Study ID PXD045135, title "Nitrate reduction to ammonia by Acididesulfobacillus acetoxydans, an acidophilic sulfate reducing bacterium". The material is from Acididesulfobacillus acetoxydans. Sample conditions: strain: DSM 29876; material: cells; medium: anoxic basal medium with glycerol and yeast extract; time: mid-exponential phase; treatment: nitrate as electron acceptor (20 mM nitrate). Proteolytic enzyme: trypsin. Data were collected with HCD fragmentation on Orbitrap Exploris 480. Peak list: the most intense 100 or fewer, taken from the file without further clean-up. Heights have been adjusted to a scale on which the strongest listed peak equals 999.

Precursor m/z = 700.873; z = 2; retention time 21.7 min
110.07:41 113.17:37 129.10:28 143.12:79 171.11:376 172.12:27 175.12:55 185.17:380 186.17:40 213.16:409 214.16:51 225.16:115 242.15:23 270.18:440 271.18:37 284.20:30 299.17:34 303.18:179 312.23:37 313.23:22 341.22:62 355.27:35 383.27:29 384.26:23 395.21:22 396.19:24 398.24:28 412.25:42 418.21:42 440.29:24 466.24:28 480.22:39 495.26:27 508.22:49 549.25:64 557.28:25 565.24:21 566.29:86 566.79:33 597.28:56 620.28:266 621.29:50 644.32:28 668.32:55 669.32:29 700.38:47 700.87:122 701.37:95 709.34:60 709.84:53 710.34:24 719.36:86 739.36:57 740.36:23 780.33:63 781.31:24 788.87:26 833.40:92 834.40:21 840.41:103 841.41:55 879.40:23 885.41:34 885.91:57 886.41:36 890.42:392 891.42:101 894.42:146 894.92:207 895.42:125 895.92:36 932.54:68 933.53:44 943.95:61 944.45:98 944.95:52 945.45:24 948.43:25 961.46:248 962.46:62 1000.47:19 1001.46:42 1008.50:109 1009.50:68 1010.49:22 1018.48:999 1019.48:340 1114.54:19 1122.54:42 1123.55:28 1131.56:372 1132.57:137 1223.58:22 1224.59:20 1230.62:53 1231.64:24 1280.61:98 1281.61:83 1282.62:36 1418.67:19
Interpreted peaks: 143.12 [a2] | 171.11 [b2] | 172.12 [b2 iso1] | 175.12 [y1] | 242.15 [int LGA] | 270.18 [b3] | 271.18 [b3 iso1] | 284.20 [int AVL] | 299.17 [int LGAG] | 303.18 [y3] | 341.22 [int AVLG] | 355.27 [a4] | 383.27 [b4] | 418.21 [y4] | 440.29 [b5] | 549.25 [y5] | 557.28 [y12-H2O++] | 566.29 [y12++] | 566.79 [y12++ iso1] | 620.28 [y6] | 621.29 [y6 iso1] | 700.87 [precursor++] | 701.37 [precursor++ iso1] | 719.36 [y7] | 833.40 [y8] | 834.40 [y8 iso1] | 890.42 [y9] | 891.42 [y9 iso1] | 961.46 [y10] | 962.46 [y10 iso1] | 1000.47 [y11-H2O] | 1001.46 [y11-NH3] | 1018.48 [y11] | 1019.48 [y11 iso1] | 1114.54 [y12-NH3] | 1131.56 [y12] | 1132.57 [y12 iso1] | 1230.62 [y13]
Assignment: VAVLGAGNVAMDGAR - high
PTMs: none | Formula: C58H101N19O19S | Calculated mass: 1399.7242 Da | Matched intensity: 58% | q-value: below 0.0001 | Observed mass: 1399.731 Da
Likely co-fragmented peptide: VIVPDSAHGTNPATAAMAGYR (3+, m/z 700.35): 213.16 [b2] | 312.23 [b3] | 395.21 [y3] | 466.24 [y4] | 597.28 [y5] | 668.32 [y6] | 739.36 [y7] | 840.41 [y8] | 1008.50 [y10] | 1122.54 [y11] | 1223.58 [y12] | 1280.61 [y13]